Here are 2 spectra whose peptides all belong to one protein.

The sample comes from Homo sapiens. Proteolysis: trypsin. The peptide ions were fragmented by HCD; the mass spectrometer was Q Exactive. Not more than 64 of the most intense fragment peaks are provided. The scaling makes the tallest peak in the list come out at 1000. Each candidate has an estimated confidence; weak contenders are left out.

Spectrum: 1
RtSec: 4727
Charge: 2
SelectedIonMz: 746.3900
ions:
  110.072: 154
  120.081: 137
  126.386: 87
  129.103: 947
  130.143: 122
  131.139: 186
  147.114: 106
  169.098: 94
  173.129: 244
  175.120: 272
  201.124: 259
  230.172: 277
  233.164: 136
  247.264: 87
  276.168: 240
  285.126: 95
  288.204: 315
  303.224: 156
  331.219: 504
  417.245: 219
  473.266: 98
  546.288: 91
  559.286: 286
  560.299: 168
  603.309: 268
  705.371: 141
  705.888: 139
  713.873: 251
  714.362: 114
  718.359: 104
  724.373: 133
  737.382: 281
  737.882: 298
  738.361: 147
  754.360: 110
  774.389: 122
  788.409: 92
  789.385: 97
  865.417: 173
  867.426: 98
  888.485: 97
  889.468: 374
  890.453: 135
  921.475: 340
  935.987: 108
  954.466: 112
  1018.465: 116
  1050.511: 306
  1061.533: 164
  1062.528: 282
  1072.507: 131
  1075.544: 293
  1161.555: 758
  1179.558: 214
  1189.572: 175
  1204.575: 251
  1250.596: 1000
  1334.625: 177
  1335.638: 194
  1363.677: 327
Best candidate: KIAEEFEVELER
ID confidence: very high
Peak annotations:
175.120  y1 +R
417.245  y3 +LE
546.288  y4 +E
774.389  y6 +EV
921.475  y7 +F
1050.511  y8 +E
1179.558  y9 +E
1250.596  y10 +A
1363.677  y11 +I
1075.544  b9
1161.555  y9-H2O
737.382  parent-H2O++
737.882  parent-NH3++
120.081  imm F

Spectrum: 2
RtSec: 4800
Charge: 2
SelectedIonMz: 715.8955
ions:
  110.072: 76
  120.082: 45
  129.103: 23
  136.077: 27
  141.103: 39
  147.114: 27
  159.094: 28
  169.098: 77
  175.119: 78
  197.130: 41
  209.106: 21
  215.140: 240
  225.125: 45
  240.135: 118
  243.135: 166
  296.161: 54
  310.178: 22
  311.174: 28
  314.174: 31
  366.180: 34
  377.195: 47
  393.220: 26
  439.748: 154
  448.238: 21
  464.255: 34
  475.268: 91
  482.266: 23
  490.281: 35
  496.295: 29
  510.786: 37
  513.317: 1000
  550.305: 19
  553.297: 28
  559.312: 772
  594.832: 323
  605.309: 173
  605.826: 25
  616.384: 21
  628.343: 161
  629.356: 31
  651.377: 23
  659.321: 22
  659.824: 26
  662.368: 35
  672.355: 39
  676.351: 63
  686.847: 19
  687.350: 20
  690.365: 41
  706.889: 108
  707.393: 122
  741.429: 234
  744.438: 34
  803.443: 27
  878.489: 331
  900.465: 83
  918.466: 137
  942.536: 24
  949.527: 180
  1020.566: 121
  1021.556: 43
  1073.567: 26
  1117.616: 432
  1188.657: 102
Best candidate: EIAPAAHLDPQLR
ID confidence: very high
Peak annotations:
175.119  y1 +R
513.317  y4 +PQL
628.343  y5 +D
741.429  y6 +L
878.489  y7 +H
439.748  y7++
949.527  y8 +A
475.268  y8++
1020.566  y9 +A
510.786  y9++
1117.616  y10 +P
559.312  y10++
1188.657  y11 +A
594.832  y11++
651.377  y12++ +I
243.135  b2 +EI
314.174  b3 +A
482.266  b5 +PA
553.297  b6 +A
690.365  b7 +H
803.443  b8 +L
918.466  b9 +D
496.295  y4-NH3
550.305  y10-H2O++
225.125  b2-H2O
296.161  b3-H2O
393.220  b4-H2O
464.255  b5-H2O
672.355  b7-H2O
900.465  b9-H2O
215.140  a2
662.368  a7
706.889  parent-H2O++
141.103  int AP-CO
169.098  int AP
209.106  int AH
240.135  int APA
311.174  int APAA
366.180  int HLD
377.195  int PAAH
490.281  int PAAHL
605.309  int PAAHLD
110.072  imm H
707.393  parent-H2O++ isotope

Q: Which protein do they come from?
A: Pyruvate carboxylase, mitochondrial (PC, P11498).

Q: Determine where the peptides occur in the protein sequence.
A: EIAPAAHLDPQLR (276-288), KIAEEFEVELER (1043-1054).

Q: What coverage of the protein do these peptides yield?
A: Coverage = 25/1178 residues = 2%.